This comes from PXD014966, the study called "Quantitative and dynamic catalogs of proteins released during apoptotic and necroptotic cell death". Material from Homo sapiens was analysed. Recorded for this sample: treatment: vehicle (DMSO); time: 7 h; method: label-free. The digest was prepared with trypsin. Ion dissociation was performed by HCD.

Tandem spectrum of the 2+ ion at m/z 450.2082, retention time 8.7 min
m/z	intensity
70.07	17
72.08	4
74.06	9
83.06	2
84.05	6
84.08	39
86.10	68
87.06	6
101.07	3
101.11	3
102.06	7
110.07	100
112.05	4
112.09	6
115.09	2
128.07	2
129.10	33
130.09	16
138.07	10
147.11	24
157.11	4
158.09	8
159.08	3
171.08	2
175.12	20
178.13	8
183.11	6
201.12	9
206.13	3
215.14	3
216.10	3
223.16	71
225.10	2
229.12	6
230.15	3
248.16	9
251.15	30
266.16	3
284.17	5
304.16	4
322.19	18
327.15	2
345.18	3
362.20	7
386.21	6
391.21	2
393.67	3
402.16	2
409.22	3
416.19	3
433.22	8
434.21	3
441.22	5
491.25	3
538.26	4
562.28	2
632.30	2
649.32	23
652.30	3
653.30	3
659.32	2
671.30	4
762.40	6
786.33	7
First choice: LDEEEHK
Reliability: good, 90%
Modifications: none; Share of listed intensity explained: 49%; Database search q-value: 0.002; Precursor neutral mass: 898.402 Da; Residues whose order the peaks leave open: none
Fragment annotation: 84.05 immonium E-H2O | 84.08 immonium K-NH3 | 86.10 immonium L/I | 101.11 immonium K | 102.06 immonium E | 110.07 immonium H | 129.10 y1-H2O | 130.09 y1-NH3 | 147.11 y1 | 201.12 a2 | 229.12 b2 | 266.16 y2-H2O | 284.17 y2 | 327.15 y5-H2O^2+ | 393.67 y6^2+ | 653.30 y5-H2O | 671.30 y5 | 786.33 y6